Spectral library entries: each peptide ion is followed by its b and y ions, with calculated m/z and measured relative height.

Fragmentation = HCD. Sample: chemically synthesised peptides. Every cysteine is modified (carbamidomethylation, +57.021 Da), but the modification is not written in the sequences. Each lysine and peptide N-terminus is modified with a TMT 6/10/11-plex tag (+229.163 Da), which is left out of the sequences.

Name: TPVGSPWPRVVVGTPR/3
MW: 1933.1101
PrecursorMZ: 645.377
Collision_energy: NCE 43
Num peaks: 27
175.119 52 y1+
272.172 33 y2+
331.218 100 b1+
373.219 3 y3+
428.271 3 b2+
430.241 14 y4+
490.804 11 y9++
527.339 12 b3+
529.309 16 y5+
584.361 30 b4+
604.343 9 b9++
628.378 15 y6+
632.370 10 y11++
653.877 4 b10++
671.393 44 b5+
675.886 1 y12++
703.411 6 b11++
704.396 7 y13++
727.446 15 y7+
752.945 3 b12++
753.931 5 y14++
781.456 11 b13++
802.457 30 y15++
831.980 3 b14++
880.506 5 b15++
954.525 6 b7+
1306.747 1 b10+

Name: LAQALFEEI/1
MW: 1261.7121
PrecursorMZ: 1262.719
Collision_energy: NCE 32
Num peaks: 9
132.102 1 y1+
343.254 33 b1+
414.291 39 b2+
542.350 77 b3+
613.387 100 b4+
726.471 87 b5+
873.540 43 b6+
1002.582 41 b7+
1131.625 27 b8+

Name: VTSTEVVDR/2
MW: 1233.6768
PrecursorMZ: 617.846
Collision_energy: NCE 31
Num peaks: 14
175.119 100 y1+
290.146 3 y2+
329.239 30 b1+
389.214 3 y3+
430.286 8 b2+
488.283 23 y4+
517.318 6 b3+
718.373 4 y6+
747.409 70 b5+
805.405 10 y7+
846.477 48 b6+
906.453 55 y8+
945.545 21 b7+
1060.572 74 b8+

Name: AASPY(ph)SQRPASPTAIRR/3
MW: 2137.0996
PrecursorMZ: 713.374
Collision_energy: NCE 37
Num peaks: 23
175.119 100 y1+
301.207 16 b1+
331.220 1 y2+
357.224 2 y6++
372.244 14 b2+
459.276 21 b3+
484.785 8 y9++
515.341 1 y4+
562.836 2 y10++
585.779 31 b8++
626.865 2 y11++
669.824 3 b10++
799.359 3 b5+
800.474 1 y7+
840.422 3 y14++
847.909 3 b14++
883.939 2 y15++
886.391 1 b6+
904.451 6 b15++
919.457 3 y16++
968.564 8 y9+
982.501 19 b16++
1014.450 2 b7+

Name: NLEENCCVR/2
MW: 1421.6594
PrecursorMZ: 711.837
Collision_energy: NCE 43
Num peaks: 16
175.119 99 y1+
274.187 19 y2+
344.213 100 b1+
434.218 17 y3+
457.297 59 b2+
586.340 79 b3+
594.249 15 y4+
708.292 38 y5+
715.382 59 b4+
829.425 42 b5+
837.334 34 y6+
966.377 19 y7+
989.456 13 b6+
1079.461 15 y8+
1149.487 4 b7+
1248.555 11 b8+

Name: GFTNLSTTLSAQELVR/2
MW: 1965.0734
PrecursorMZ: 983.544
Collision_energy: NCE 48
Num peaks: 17
175.119 84 y1+
274.187 7 y2+
287.192 69 b1+
387.271 23 y3+
434.260 44 b2+
516.314 9 y4+
535.308 29 b3+
649.351 100 b4+
715.410 5 y6+
762.435 30 b5+
802.442 6 y7+
849.467 26 b6+
915.526 8 y8+
950.514 7 b7+
1016.573 7 y9+
1051.562 9 b8+
1204.653 5 y11+

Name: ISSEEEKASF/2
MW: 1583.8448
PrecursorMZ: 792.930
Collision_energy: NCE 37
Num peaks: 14
343.254 100 b1+
430.286 40 b2+
517.318 14 b3+
631.356 80 b7++
646.361 34 b4+
666.874 47 b8++
681.413 49 y4+
710.390 28 b9++
775.404 46 b5+
810.456 36 y5+
904.446 50 b6+
939.498 22 y6+
1155.573 18 y8+
1242.605 57 y9+

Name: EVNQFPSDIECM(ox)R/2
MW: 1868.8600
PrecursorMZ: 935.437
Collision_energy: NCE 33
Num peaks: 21
175.119 29 y1+
322.154 2 y2+
359.213 100 b1+
458.281 51 b2+
482.185 8 y3+
572.324 41 b3+
611.228 3 y4+
700.383 75 b4+
724.312 21 y5+
847.451 81 b5+
944.504 2 b6+
1023.423 14 y8+
1031.536 3 b7+
1146.563 32 b8+
1170.492 4 y9+
1259.647 5 b9+
1298.550 1 y10+
1388.690 8 b10+
1412.593 2 y11+
1511.662 2 y12+
1548.720 2 b11+

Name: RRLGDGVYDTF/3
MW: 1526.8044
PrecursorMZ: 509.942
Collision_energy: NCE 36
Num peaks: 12
166.086 37 y1+
267.134 8 y2+
271.690 1 b2++
356.743 3 b4++
386.271 1 b1+
414.256 51 b5++
442.767 23 b6++
492.301 24 b7++
573.833 21 b8++
631.346 100 b9++
681.870 4 b10++
983.595 1 b7+

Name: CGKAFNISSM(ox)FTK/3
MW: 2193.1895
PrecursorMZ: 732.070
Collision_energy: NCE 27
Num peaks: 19
376.276 28 y1+
386.217 4 y4++
390.201 10 b1+
402.744 8 b3++
438.262 14 b4++
473.249 3 y6++
477.323 30 y2+
511.797 25 b5++
568.818 79 b6++
624.392 30 y3+
625.360 100 b7++
668.876 72 b8++
712.392 30 b9++
785.910 18 b10++
858.459 12 y5+
859.444 12 b11++
903.005 5 y12++
909.968 5 b12++
945.491 18 y6+

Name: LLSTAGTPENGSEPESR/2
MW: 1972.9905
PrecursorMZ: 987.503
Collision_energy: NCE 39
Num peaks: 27
175.119 18 y1+
262.151 52 y2+
343.254 100 b1+
391.194 1 y3+
456.338 49 b2+
488.246 74 y4+
543.370 30 b3+
617.289 3 y5+
644.418 23 b4+
704.321 3 y6+
715.455 15 b5+
761.342 7 y7+
772.477 23 b6+
873.524 27 b7+
875.385 19 y8+
1004.428 2 y9+
1099.620 3 b9+
1101.481 20 y10+
1202.528 2 y11+
1259.550 10 y12+
1270.684 1 b11+
1330.587 9 y13+
1431.635 6 y14+
1486.759 3 b13+
1518.667 10 y15+
1631.751 6 y16+
1799.886 2 b16+